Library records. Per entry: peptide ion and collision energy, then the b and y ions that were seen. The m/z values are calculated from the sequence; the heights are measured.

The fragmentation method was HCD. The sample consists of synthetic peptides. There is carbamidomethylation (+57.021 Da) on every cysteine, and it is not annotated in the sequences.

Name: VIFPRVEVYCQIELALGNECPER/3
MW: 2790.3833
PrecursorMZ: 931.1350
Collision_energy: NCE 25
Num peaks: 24
175.119 8 y1
213.160 6 b2
360.228 6 b3
401.214 28 y3
487.722 6 y8^2+
523.240 8 y9^2+
561.245 14 y4
690.288 8 y5
752.903 19 b12^2+
804.331 26 y6
817.424 35 b13^2+
861.352 100 y7
873.966 14 b14^2+
909.485 37 b15^2+
940.561 10 b8
966.027 8 b16^2+
974.436 45 y8
1045.473 30 y9
1103.625 12 b9
1116.080 8 b19^2+
1158.557 17 y10
1287.600 20 y11
1391.714 6 b11
1504.798 6 b12

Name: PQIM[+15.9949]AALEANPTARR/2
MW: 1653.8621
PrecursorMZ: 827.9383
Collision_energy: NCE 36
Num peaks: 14
175.119 40 y1
226.119 100 b2
339.203 30 b3
486.238 4 b4
549.804 2 y10^2+
585.323 9 y11^2+
600.358 5 y5
628.312 3 b6
714.401 3 y6
785.438 13 y7
914.480 3 y8
1027.564 4 y9
1098.601 14 y10
1169.639 4 y11

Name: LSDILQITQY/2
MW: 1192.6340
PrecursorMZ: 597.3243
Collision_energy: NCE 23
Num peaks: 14
182.081 92 y1
201.123 15 b2
310.140 60 y2
316.150 37 b3
411.187 97 y3
429.234 63 b4
524.271 68 y4
542.318 56 b5
652.330 71 y5
670.377 100 b6
765.414 30 y6
783.461 73 b7
884.509 24 b8
1012.567 35 b9

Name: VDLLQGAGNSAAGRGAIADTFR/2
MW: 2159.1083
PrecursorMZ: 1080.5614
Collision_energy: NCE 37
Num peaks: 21
175.119 44 y1
215.103 21 b2
322.187 9 y2
328.187 52 b3
423.235 100 y3
441.271 7 b4
538.262 8 y4
567.804 3 y11^2+
603.323 4 y12^2+
609.299 7 y5
626.351 3 b6
722.383 5 y6
732.371 4 y15^2+
767.890 3 y16^2+
793.420 4 y7
796.400 5 y17^2+
850.442 19 y8
860.430 3 y18^2+
973.514 49 y20^2+
1310.681 4 b14
1737.888 26 b19

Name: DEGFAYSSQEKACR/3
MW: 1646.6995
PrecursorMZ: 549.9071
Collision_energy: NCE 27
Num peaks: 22
175.119 4 y1
245.077 37 b2
302.098 25 b3
335.150 2 y2
396.195 1 y6^2+
406.187 5 y3
439.711 5 y7^2+
449.167 4 b4
483.227 25 y8^2+
520.204 2 b5
534.282 4 y4
564.759 49 y9^2+
600.277 87 y10^2+
663.324 5 y5
673.812 21 y11^2+
702.322 100 y12^2+
766.844 1 y13^2+
791.383 3 y6
878.415 6 y7
965.447 9 y8
1128.510 2 y9
1199.547 1 y10

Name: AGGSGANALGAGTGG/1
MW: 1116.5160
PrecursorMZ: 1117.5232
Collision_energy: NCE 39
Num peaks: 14
129.066 23 b2
133.061 7 y2
186.087 82 b3
234.108 13 y3
273.119 71 b4
291.130 6 y4
330.141 59 b5
362.167 4 y5
401.178 100 b6
419.188 8 y6
515.221 52 b7
532.273 4 y7
586.258 49 b8
699.342 6 b9

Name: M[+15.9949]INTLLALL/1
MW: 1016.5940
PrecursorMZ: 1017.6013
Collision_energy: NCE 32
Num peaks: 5
245.186 26 y2
261.127 100 b2
375.170 49 b3
476.217 60 b4
589.301 29 b5

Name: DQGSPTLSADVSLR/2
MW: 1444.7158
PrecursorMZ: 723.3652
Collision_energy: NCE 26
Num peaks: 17
175.119 4 y1
244.093 28 b2
301.114 14 b3
375.235 5 y3
388.146 25 b4
474.303 5 y4
529.796 41 y10^2+
573.312 4 y11^2+
589.330 5 y5
660.367 10 y6
699.331 3 b7
747.400 24 y7
860.484 9 y8
961.531 8 y9
1058.584 100 y10
1145.616 6 y11
1202.638 27 y12

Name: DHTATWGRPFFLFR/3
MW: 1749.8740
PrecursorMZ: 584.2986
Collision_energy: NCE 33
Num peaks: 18
175.119 10 y1
253.093 61 b2
354.141 7 b3
413.734 2 y6^2+
425.178 1 b4
435.271 2 y3
463.217 1 b8^2+
520.295 4 y8^2+
582.340 3 y4
613.335 8 y9^2+
658.812 1 b11^2+
663.859 15 y10^2+
699.378 47 y11^2+
715.354 1 b12^2+
729.408 2 y5
749.901 100 y12^2+
818.431 1 y13^2+
826.461 14 y6

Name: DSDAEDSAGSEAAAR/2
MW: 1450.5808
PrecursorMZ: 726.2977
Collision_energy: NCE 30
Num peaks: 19
175.119 10 y1
203.066 11 b2
246.156 11 y2
317.193 12 y3
318.093 50 b3
388.230 16 y4
389.130 38 b4
517.273 13 y5
518.173 21 b5
604.305 18 y6
633.200 8 b6
661.326 100 y7
732.363 50 y8
791.269 4 b8
819.396 53 y9
934.422 88 y10
1063.465 50 y11
1134.502 12 y12
1249.529 3 y13

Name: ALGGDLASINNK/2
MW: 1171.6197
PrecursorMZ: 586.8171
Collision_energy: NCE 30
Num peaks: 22
147.113 2 y1
185.128 38 b2
242.150 6 b3
261.156 6 y2
299.171 2 b4
375.199 20 y3
380.222 1 y7^2+
414.198 14 b5
466.246 1 y9^2+
488.283 8 y4
494.757 1 y10^2+
527.282 4 b6
551.299 5 y11^2+
575.315 34 y5
598.320 2 b7
646.352 39 y6
685.352 1 b8
759.436 17 y7
874.463 10 y8
931.484 13 y9
988.506 100 y10
1101.590 1 y11